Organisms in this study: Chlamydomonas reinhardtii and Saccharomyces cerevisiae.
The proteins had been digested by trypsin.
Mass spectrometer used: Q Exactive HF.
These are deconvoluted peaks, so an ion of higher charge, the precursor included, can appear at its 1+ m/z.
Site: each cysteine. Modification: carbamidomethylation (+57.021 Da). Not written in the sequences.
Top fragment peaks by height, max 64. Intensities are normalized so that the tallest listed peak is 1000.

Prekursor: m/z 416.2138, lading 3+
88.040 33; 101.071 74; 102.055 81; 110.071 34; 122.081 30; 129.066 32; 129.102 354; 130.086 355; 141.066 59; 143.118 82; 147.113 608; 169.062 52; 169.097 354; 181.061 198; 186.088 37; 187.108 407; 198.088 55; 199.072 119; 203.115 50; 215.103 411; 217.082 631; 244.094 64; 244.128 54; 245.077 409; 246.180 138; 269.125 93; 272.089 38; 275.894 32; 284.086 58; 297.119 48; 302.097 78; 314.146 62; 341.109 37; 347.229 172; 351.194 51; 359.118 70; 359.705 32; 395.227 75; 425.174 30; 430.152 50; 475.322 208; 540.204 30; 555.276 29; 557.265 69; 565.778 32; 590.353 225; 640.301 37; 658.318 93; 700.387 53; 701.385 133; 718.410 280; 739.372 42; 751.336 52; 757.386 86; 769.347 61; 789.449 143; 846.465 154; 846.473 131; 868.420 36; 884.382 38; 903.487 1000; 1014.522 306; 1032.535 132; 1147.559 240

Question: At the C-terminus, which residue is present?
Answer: K, lysine.

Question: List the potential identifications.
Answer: VDEGGAQDKTVK, probability 99%

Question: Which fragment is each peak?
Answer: 903.49 y9; 217.08 internal DE-28; 147.11 y1; 215.10 b2; 245.08 internal DE; 187.11 a2; 130.09 y1-17; 129.10 y1-18; 1014.52 y10-18; 718.41 y6; 1147.56 y11; 590.35 y5; 475.32 y4; 347.23 y3; 846.47 y8; 789.45 y7; 246.18 y2; 701.39 y6-17; 1032.54 y10; 102.06 immonium E; 302.10 internal DEG; 395.23 y7^2; 101.07 immonium Q; 359.12 internal DEGG; 244.09 internal QD; 314.15 internal GGAQ; 284.09 internal DEG-18; 244.13 internal DK; 700.39 y6-18; 351.19 y6-17^2; 186.09 internal GGA; 88.04 immonium D; 565.78 y11-17^2; 359.71 y6^2; 129.07 internal GA

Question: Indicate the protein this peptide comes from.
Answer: ATP-dependent molecular chaperone HSC82 (HSC82, P15108, Saccharomyces cerevisiae), residues 625 to 636 (shared; other genes: 1).

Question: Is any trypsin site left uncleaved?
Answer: Uncut after K9; total 1.